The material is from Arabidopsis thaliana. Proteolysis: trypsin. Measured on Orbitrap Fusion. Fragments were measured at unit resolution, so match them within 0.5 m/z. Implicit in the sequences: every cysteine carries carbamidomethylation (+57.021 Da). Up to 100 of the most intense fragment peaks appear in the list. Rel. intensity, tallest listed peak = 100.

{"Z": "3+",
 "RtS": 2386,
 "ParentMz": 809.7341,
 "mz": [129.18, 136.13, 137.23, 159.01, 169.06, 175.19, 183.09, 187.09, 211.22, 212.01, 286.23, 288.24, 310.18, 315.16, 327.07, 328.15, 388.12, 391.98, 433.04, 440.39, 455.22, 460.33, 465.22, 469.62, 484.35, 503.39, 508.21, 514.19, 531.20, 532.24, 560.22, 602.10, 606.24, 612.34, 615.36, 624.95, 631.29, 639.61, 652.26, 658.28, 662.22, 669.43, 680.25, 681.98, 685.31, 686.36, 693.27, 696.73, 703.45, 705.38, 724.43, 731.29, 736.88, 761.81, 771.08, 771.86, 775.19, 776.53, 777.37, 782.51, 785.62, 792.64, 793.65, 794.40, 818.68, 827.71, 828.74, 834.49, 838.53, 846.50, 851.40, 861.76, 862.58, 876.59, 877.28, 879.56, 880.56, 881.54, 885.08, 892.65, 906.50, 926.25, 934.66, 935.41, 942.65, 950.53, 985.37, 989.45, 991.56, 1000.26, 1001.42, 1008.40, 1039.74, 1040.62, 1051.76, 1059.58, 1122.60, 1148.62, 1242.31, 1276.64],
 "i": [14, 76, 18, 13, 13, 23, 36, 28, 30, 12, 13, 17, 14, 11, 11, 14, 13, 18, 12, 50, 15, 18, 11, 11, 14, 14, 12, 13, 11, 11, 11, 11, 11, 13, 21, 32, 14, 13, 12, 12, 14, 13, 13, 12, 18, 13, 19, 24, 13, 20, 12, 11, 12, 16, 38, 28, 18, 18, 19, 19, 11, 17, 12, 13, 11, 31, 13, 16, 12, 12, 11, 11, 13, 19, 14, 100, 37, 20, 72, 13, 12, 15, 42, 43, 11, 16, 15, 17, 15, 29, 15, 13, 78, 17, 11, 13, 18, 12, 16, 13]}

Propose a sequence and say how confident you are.
- EGYPLVDIMTGENEPPPKVGER (confidence 0.99)

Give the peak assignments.
immonium Y 136.13, b2-H2O 169.06, y1 175.19, b2 187.09, y8^2 440.39, y4 460.33, b5 560.22, y6 685.31, y13^2 705.38, y14^2 771.08, b14^2 775.19, y7 782.51, y15^2 827.71, y8 879.56, y8 13C 880.56, y16^2 885.08, y17^2 934.66, y9 1008.40, y19^2 1039.74, y10 1122.60

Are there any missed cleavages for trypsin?
1, namely after K18.

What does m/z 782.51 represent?
At m/z 782.51: y7, corresponding to the last 7 residues (PPKVGER), charge 1+.

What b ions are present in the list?
b2, b5 and b14.

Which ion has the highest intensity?
m/z 879.56 is assigned as y8, that is, the last 8 residues (PPPKVGER), charge 1+.